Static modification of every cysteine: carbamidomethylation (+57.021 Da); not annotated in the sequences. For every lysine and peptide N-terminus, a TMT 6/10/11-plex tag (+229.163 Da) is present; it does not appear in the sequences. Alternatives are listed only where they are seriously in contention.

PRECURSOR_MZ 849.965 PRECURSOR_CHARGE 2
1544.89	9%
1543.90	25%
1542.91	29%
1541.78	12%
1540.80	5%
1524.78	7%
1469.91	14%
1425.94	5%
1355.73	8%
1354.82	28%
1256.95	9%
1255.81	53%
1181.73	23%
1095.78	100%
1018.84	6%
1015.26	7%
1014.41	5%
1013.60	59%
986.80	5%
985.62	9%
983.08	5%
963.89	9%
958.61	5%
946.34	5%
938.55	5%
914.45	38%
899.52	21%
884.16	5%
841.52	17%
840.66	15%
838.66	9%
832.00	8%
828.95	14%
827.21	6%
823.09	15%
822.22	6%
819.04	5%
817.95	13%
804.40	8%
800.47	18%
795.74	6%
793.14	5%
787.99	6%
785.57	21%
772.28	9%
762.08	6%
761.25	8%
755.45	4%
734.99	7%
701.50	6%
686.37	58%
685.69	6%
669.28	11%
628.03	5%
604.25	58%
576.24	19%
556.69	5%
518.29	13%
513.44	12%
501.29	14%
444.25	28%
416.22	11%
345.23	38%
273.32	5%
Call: DVCPVNVPAPFVR
Assignment confidence: 99%
PTMs: only the fixed ones
Chemical formula: C74[13C]4H124N19[15N]O20S
Calculated monoisotopic mass: 1697.9126 Da
Intensity explained: 65%
Cleavages seen: 10 of 12
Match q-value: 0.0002
Protein's organism: Paratrimastix pyriformis
Neutral mass: 1697.915 Da
Order taken from the database: P8-A9, P10-F11
Peak assignments:
1544.89	9% = ?
1543.90	25% = ?
1542.91	29% = ?
1541.78	12% = ?
1540.80	5% = ?
1524.78	7% = b12
1469.91	14% = ?
1425.94	5% = b11
1355.73	8% = y12 isotope
1354.82	28% = y12
1256.95	9% = y11 isotope
1255.81	53% = y11
1181.73	23% = b9
1095.78	100% = y10
1018.84	6% = ?
1015.26	7% = ?
1014.41	5% = b7 isotope
1013.60	59% = b7
986.80	5% = ?
985.62	9% = a7
983.08	5% = ?
963.89	9% = ?
958.61	5% = ?
946.34	5% = ?
938.55	5% = ?
914.45	38% = b6
899.52	21% = y8
884.16	5% = ?
841.52	17% = ?
840.66	15% = ?
838.66	9% = ?
832.00	8% = ?
828.95	14% = ?
827.21	6% = ?
823.09	15% = ?
822.22	6% = ?
819.04	5% = ?
817.95	13% = ?
804.40	8% = ?
800.47	18% = b5
795.74	6% = ?
793.14	5% = ?
787.99	6% = ?
785.57	21% = y7
772.28	9% = a5
762.08	6% = ?
761.25	8% = ?
755.45	4% = ?
734.99	7% = ?
701.50	6% = b4
686.37	58% = y6
685.69	6% = ?
669.28	11% = ?
628.03	5% = ?
604.25	58% = b3
576.24	19% = a3
556.69	5% = ?
518.29	13% = y4
513.44	12% = ?
501.29	14% = y4-NH3
444.25	28% = b2
416.22	11% = a2
345.23	38% = b1
273.32	5% = ?

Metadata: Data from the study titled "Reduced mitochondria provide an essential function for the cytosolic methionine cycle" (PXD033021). The sample comes from Paratrimastix pyriformis. Differential centrifugation fractions (9 pellets plus cytosol); SP3 trypsin digestion; TMT10plex labelling; pooled and high-pH reversed-phase fractionated into 8 fractions; nanoLC on 50 cm EASY-Spray column, Orbitrap Fusion SPS-MS3. Conditions of this sample: material: cells; tmt channels: differential centrifugation subcellular fractions (LOPIT). The proteins had been digested by trypsin. Instrument = Orbitrap Fusion; fragmentation = CID. Fragment tolerance: 0.5 m/z.